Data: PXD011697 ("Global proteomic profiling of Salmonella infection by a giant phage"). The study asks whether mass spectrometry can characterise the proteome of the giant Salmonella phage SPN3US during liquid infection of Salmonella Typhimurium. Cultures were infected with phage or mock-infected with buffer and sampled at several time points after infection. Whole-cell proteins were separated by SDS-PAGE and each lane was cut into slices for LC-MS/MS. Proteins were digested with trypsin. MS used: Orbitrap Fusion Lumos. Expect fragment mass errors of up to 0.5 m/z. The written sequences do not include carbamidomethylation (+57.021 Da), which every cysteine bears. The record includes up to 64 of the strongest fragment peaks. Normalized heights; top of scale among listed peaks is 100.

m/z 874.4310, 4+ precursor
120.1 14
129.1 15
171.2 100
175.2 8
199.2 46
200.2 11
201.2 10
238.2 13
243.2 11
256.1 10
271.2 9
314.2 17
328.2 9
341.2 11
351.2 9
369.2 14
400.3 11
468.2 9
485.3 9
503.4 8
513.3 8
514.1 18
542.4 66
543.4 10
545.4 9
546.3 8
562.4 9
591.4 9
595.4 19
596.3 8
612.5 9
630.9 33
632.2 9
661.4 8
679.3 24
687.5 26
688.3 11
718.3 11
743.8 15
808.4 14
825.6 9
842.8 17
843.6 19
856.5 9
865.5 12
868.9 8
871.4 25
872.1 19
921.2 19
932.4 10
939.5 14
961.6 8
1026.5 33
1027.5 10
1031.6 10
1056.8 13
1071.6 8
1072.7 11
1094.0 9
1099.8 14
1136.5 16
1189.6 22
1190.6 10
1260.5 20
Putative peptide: VVEGTQFECLKDTFVGPTLIAYSMEHPGAAAR
Estimated confidence: 0.99
Modifications: only the fixed ones
Molecular formula: C155H240N40O48S2
Calculated monoisotopic mass: 3493.7010 Da
Mass error: -1.7 ppm
Intensity explained: 56%
Order taken from the database: G4-F14, P17-L19, P27-A31
Ions assigned: 175.2 y1, 542.4 y6, 679.3 y7, 808.4 y8, 939.5 y9, 1026.5 y10, 1189.6 y11, 595.4 y11^2, 1260.5 y12, 630.9 y12^2, 687.5 y13^2, 842.8 y16^2, 871.4 y17^2, 921.2 y18^2, 1099.8 y30^3, 199.2 b2, 328.2 b3, 661.4 y7-H2O, 468.2 b5-H2O, 171.2 a2, 120.1 imm(F), 543.4 y6 M+1, 1027.5 y10 M+1, 1190.6 y11 M+1